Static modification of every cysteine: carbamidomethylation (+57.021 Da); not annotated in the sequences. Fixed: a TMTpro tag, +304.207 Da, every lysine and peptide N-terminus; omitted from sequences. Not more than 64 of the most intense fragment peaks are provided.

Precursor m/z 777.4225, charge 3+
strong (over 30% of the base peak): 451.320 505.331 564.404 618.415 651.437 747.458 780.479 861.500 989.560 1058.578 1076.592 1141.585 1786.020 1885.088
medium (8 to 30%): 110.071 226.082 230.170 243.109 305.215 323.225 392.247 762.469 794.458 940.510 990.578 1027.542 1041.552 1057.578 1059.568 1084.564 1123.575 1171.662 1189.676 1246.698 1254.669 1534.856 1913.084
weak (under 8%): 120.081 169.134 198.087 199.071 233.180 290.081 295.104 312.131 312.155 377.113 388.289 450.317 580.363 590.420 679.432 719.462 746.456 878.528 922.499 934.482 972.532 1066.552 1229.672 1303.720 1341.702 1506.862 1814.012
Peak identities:
| m/z | ion |
|---|---|
| 451.320 | y1+ |
| 564.404 | y2+ |
| 651.437 | y3+ |
| 780.479 | y4+ |
| 940.510 | y5+ |
| 1027.542 | y6+ |
| 1084.564 | y7+ |
| 1141.585 | y8+ |
| 1254.669 | y9+ |
| 1341.702 | y10+ |
| 392.247 | b1+ |
| 505.331 | b2+ |
| 618.415 | b3+ |
| 747.458 | b4+ |
| 861.500 | b5+ |
| 989.560 | b6+ |
| 1076.592 | b7+ |
| 1189.676 | b8+ |
| 1246.698 | b9+ |
| 1303.720 | b10+ |
| 762.469 | y4-H2O+ |
| 922.499 | y5-H2O+ |
| 1066.552 | y7-H2O+ |
| 1123.575 | y8-H2O+ |
| 972.532 | b6-NH3+ |
| 1058.578 | b7-H2O+ |
| 1059.568 | b7-NH3+ |
| 1171.662 | b8-H2O+ |
| 1229.672 | b9-NH3+ |
| 590.420 | a3+ |
| 719.462 | a4+ |
| 243.109 | internal-NQ |
| 290.081 | internal-CE |
| 377.113 | internal-SCE |
| 305.215 | tag ion |
Match: SLLENQSLGGSCESLK
Reliability: confident, 99%
Mods: only the fixed ones
Molecular formula: C86[13C]14H170N22[15N]4O34S
Monoisotopic mass: 2329.2445 Da
Mass error: +0.5 ppm
Backbone bonds with an ion: 15 of 15
Source protein: Golgin B1 (Golgb1, G3V6A8)
Position in protein: 1536-1551
Protein's organism: Rattus norvegicus
Observed mass: 2329.246 Da

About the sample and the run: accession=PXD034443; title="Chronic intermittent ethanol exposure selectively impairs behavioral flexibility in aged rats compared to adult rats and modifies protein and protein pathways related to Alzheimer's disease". Organism(s): Rattus norvegicus. Conditions of this sample: material: hippocampus; time: aged (70 weeks old at start); tmt mix: ethanol gavage and water gavage rats; fraction: 3. Protein cleavage by trypsin. MS instrument: Q Exactive HF.